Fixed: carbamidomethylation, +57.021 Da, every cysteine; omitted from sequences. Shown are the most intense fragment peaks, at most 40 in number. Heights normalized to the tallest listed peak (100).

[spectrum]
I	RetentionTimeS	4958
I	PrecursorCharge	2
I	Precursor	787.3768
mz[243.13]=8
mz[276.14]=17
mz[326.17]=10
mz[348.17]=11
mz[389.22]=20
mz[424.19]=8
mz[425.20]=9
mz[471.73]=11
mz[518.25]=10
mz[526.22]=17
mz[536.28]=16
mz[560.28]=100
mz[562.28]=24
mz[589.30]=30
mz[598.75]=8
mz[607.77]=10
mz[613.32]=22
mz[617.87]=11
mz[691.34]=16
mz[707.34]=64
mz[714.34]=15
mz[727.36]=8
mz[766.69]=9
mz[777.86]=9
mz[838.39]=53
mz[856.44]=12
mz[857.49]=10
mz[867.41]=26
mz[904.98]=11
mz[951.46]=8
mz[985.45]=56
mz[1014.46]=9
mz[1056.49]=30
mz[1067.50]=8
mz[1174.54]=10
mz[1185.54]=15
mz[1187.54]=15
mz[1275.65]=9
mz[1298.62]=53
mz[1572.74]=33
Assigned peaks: y6 560.28, y7 +F 707.34, y8 +M 838.39, y9 +F 985.45, y10 +A 1056.49, y11 +E 1185.54, y12 +L 1298.62, b2 +FQ 276.14, b3 +L 389.22, b4 +E 518.25, b5 +A 589.30, b7 +FM 867.41, b8 +F 1014.46, int LE 243.13
Possible identities:
1. FQLEAFMFPGGSSR | 99%
Modifications: none; Error: -0.3 ppm; Explained intensity: 60%; Backbone bonds with an ion: 7 of 13; Precursor neutral mass: 1572.739 Da; Stretches of unproven order: F1-Q2, P9-R14

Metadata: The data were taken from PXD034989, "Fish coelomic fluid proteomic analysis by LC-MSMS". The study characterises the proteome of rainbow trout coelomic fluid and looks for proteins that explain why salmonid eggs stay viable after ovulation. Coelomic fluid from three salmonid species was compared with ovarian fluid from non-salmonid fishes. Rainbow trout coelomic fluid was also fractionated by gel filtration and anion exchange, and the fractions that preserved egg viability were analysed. The digest was prepared with trypsin. The data come from timsTOF Pro.